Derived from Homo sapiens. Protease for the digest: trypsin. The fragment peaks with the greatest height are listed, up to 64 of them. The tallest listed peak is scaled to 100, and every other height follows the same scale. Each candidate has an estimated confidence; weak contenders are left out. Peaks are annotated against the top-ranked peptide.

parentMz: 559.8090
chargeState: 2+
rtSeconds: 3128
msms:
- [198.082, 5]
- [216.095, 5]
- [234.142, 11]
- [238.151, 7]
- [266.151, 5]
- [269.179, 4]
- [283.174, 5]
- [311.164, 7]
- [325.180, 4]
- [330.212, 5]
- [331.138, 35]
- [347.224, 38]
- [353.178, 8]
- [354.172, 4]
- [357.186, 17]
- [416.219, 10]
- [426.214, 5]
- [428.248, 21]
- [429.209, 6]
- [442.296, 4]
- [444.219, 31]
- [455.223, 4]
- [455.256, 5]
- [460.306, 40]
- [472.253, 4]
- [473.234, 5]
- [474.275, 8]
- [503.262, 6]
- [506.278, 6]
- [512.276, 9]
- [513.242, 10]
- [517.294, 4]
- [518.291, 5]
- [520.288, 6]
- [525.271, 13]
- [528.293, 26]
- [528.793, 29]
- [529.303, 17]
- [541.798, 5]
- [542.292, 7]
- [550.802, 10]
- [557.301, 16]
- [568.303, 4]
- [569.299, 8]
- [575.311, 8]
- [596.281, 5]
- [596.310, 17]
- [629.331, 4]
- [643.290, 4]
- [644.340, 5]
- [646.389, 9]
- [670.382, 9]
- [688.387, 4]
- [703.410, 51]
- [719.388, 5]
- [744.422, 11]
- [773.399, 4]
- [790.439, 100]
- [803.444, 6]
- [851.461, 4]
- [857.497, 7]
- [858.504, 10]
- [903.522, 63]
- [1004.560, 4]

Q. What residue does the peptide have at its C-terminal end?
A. K (lysine).

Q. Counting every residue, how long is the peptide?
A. 10 residues.

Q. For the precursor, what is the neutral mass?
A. Neutral mass = 2 × (m/z − 1.00728) = 1117.603 Da.

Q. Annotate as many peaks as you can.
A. 234.142 y2 +SK, 347.224 y3 +L, 460.306 y4 +I, 646.389 y5 +W, 703.410 y6 +G, 790.439 y7 +S, 903.522 y8 +L, 1004.560 y9 +T, 216.095 b2 +[Carbamidomethyl]-GT, 416.219 b4 +LS, 473.234 b5 +G, 442.296 y4-H2O, 773.399 y7-NH3, 198.082 b2-H2O, 311.164 b3-H2O, 455.223 b5-H2O, 550.802 precursor-H2O++, 331.138 SGW internal, 444.219 LSGW internal

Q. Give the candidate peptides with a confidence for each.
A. {"[Carbamidomethyl]-GTLSGWILSK": "85%"}

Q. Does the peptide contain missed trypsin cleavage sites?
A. None.

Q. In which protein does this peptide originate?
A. Calnexin (CANX, P27824), residues 78 to 87.

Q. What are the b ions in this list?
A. b2, b4 and b5.